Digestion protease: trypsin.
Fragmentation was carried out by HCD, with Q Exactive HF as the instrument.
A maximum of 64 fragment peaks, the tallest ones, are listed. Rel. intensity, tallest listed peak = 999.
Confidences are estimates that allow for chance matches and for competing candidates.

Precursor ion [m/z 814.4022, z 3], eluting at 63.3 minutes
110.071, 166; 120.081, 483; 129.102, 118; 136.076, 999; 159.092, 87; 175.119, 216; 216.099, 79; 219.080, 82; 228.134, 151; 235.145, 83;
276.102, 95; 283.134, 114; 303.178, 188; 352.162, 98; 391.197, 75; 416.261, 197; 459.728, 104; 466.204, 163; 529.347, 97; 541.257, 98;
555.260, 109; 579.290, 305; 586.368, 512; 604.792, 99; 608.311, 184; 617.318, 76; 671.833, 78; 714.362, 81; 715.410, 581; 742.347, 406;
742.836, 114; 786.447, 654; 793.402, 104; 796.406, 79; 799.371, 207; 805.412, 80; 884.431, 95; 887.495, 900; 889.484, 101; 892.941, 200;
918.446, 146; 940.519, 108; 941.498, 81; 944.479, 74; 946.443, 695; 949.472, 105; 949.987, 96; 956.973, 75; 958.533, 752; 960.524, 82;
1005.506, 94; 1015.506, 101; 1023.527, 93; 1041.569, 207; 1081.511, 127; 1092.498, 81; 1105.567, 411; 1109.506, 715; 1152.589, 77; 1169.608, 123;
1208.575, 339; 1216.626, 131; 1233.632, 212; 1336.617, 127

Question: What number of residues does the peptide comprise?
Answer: 21 amino acid residues.

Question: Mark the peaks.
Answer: [(175.119, "y1+ +R"), (303.178, "y2+ +Q"), (416.261, "y3+ +I"), (529.347, "y4+ +L"), (586.368, "y5+ +G"), (715.410, "y6+ +E"), (786.447, "y7+ +A"), (887.495, "y8+ +T"), (958.533, "y9+ +A"), (1105.567, "y10+ +M(ox)"), (1233.632, "y11+ +Q"), (617.318, "y11++"), (352.162, "b3+ +DVH"), (466.204, "b4+ +N"), (579.290, "b5+ +L"), (742.347, "b6+ +Y"), (799.371, "b7+ +G"), (946.443, "b8+ +F"), (1109.506, "b9+ +Y"), (555.260, "b9++"), (1208.575, "b10+ +V"), (604.792, "b10++"), (940.519, "y9-H2O+"), (941.498, "y9-NH3+"), (1041.569, "y10-CH4SO+"), (608.311, "y11-H2O++"), (714.362, "a6+"), (918.446, "a8+"), (1081.511, "a9+"), (219.080, "M(ox)A internal"), (228.134, "NL internal"), (276.102, "QM(ox) internal"), (391.197, "NLY internal"), (110.071, "imm H"), (120.081, "imm F"), (136.076, "imm Y")]

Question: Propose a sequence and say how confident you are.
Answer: DVHNLYGFYVQM(ox)ATAEGLIQR 0.99

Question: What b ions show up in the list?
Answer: b3, b4, b5, b6, b7, b8, b9 and b10.

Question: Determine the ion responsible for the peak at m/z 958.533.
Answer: At m/z 958.533: y9+, corresponding to the last 9 residues (ATAEGLIQR), charge 1+.

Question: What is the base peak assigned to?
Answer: For m/z 136.076, the assignment is imm Y: the immonium ion of tyrosine.